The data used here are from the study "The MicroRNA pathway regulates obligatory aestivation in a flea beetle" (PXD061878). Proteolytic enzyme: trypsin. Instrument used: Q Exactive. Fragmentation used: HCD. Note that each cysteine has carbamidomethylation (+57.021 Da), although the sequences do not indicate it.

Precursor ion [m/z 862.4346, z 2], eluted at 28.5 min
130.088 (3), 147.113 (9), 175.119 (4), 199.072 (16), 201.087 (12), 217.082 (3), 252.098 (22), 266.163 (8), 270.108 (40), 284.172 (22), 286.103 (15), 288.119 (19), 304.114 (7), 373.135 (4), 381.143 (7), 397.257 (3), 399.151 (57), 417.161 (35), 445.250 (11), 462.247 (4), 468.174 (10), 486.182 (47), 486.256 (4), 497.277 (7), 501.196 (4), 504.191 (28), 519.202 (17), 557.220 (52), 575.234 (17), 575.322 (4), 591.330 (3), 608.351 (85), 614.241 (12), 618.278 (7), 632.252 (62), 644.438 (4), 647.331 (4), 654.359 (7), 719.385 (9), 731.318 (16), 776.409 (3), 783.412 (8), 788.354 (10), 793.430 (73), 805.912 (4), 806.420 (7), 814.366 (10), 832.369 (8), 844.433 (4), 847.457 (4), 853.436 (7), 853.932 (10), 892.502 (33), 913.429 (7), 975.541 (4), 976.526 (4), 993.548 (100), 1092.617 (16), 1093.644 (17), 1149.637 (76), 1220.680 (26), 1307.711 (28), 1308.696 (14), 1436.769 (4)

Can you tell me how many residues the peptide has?
Residue count: 17.

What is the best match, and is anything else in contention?
(ac)-ASSESAGVTVGQPNLHK
Match confidence: high
Lower-ranked matches: none close

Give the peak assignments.
m/z 993.548: y9
m/z 608.351: y5
m/z 1149.637: y11
m/z 793.430: y7
m/z 632.252: b7
m/z 399.151: b4-H2O
m/z 557.220: b6-H2O
m/z 486.182: b5-H2O
m/z 270.108: b3-H2O
m/z 417.161: b4
m/z 892.502: y8
m/z 1307.711: y13
m/z 504.191: b5
m/z 1220.680: y12
m/z 284.172: y2
m/z 288.119: b3
m/z 575.234: b6
m/z 199.072: int(SE-H2O)
m/z 731.318: b8
m/z 1092.617: y10
m/z 286.103: int(SSE-H2O)
m/z 201.087: b2
m/z 614.241: b7-H2O
m/z 853.932: precursor-H2O^2 iso1
m/z 814.366: b9-H2O
m/z 719.385: y6-NH3
m/z 147.113: y1
m/z 266.163: y2-H2O
m/z 832.369: b9
m/z 853.436: precursor-H2O^2
m/z 913.429: b10-H2O
m/z 497.277: y9^2
m/z 654.359: y13^2
m/z 806.420: y16^2 iso1
m/z 304.114: int(SSE)
m/z 975.541: y9-H2O
m/z 976.526: y9-NH3
m/z 805.912: y16^2
m/z 575.322: y11^2
m/z 462.247: int(PNLH)
m/z 591.330: y5-NH3
m/z 776.409: y7-NH3
m/z 397.257: y3
m/z 130.088: y1-NH3
m/z 217.082: int(SE)

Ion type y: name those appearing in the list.
y1, y2, y3, y5, y7, y8, y9, y10, y11, y12, y13 and y16.

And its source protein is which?
Histone-lysine N-methyltransferase (PSYICH_LOCUS9084, A0A9P0GFK5), residues 2 to 18.